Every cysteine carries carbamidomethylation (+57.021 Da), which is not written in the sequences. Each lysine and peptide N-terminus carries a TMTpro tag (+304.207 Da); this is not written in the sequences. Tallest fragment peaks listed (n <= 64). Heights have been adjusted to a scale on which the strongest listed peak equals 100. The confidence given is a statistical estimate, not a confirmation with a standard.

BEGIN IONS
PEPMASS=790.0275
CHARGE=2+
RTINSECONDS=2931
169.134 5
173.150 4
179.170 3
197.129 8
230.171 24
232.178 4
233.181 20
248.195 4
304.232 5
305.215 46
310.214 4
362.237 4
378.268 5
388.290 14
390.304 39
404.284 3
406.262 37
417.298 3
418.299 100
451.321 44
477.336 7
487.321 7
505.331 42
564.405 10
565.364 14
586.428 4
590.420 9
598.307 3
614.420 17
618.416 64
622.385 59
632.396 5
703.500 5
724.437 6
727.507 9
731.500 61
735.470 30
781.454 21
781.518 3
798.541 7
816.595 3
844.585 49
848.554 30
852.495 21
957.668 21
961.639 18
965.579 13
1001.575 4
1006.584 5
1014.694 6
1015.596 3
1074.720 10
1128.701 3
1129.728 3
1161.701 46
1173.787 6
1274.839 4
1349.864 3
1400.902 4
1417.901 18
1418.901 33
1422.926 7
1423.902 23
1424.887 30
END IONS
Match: TVIILIGNK
Match confidence: confident, 99%
Modified residues: only the fixed ones
Chemical formula: C61[13C]14H133N13[15N]4O18
Calculated monoisotopic mass: 1578.0366 Da
Precursor error: +2.5 ppm
Share of listed intensity explained: 51%
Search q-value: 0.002
Organism: Homo sapiens
Measured neutral mass: 1578.040 Da
Cleavage: one end was not made by the enzyme
Order not shown by the fragments: none
Annotation:
m/z 618.416: b3
m/z 731.500: b4
m/z 622.385: y3
m/z 844.585: b5
m/z 305.215: intact tag
m/z 451.321: y1
m/z 505.331: b2
m/z 406.262: b1
m/z 735.470: y4
m/z 848.554: y5
m/z 957.668: b6
m/z 961.639: y6
m/z 565.364: y2
m/z 1074.720: y7
m/z 590.420: a3
m/z 487.321: b2-H2O
m/z 477.336: a2
m/z 1173.787: y8
m/z 1014.694: b7
m/z 703.500: a4
m/z 378.268: a1
m/z 781.518: parent-NH3^2
m/z 816.595: a5

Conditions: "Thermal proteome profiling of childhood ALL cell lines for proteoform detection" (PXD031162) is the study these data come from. Sample: Homo sapiens. Thermal proteome profiling of 20 childhood B cell precursor acute lymphoblastic leukemia cell lines was used to detect functional proteoform groups from peptide melting curves and to link proteoform thermal stability to drug sensitivity. Each TMTpro 16-plex set combines eight heating temperatures (41–63 °C) of two cell lines and was deeply fractionated by HiRIEF before LC-MS/MS. Experimental condition: material: cells; health: childhood B cell precursor acute lymphoblastic leukemia; extract: soluble protein after heat treatment; fraction: 56. The peptides come from proteins digested with trypsin. Fragmentation was carried out by HCD, with Q Exactive HF as the instrument.